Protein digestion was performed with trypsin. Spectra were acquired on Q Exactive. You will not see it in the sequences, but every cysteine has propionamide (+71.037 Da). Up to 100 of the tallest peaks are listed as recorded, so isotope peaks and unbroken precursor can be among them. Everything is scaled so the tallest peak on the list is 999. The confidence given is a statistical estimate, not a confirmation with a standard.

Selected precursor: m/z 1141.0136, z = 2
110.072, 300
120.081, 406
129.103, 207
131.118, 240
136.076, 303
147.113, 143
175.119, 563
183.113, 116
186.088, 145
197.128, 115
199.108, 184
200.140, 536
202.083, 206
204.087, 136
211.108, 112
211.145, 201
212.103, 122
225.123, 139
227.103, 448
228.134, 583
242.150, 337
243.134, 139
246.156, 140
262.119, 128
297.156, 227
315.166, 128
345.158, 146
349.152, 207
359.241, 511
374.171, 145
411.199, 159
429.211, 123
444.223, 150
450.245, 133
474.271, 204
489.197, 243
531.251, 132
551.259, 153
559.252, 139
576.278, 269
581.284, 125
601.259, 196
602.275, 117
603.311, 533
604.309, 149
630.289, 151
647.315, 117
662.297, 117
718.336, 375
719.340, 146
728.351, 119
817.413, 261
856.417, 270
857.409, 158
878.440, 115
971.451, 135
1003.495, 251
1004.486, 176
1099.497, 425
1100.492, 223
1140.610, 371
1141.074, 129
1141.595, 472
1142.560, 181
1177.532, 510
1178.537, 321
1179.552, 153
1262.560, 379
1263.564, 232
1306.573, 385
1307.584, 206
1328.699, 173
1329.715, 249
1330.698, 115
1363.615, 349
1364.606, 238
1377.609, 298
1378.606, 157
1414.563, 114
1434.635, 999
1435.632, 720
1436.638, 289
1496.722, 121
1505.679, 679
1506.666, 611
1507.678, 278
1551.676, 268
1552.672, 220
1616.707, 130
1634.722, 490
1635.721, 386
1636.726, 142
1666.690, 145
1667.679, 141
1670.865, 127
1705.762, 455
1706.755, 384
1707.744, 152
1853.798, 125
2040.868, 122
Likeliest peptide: NLSNFAEAGAECWVDEDLAR - near certain, 99%
Chemical formula: C97H145N27O35S | Precursor mass error: +0.4 ppm | Matched intensity: 53% | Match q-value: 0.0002 | Neutral mass: 2280.013 Da | Order not shown by the fragments: N1-L2
Matched peaks: y12 = 1434.635, y12 isotope = 1435.632, y13 = 1505.679, b2 = 228.134, y1 = 175.119, a2 = 200.140, y5 = 603.311, y3 = 359.241, y9 = 1177.532, y14 = 1634.722, y15 = 1705.762, Imm-F = 120.081, y14 isotope = 1635.721, y10 = 1306.573, y15 isotope = 1706.755, y6 = 718.336, y9 isotope = 1178.537, y11 = 1377.609, y12 2nd isotope = 1436.638, b5 = 576.278, y7 = 817.413, y8 = 1003.495, b3-H2O = 297.156, int SNF = 349.152, int SN = 202.083, y10 isotope = 1307.584, y4 = 474.271, b4-H2O = 411.199, y11 isotope = 1378.606, y15 2nd isotope = 1707.744, b6-NH3 = 630.289, y5 isotope = 604.309, y6 isotope = 719.340, y14 2nd isotope = 1636.726, y2 = 246.156, b5-NH3 = 559.252, y14-H2O = 1616.707, int NF = 262.119, b3 = 315.166, b4 = 429.211, b6 = 647.315, b2-NH3 = 211.108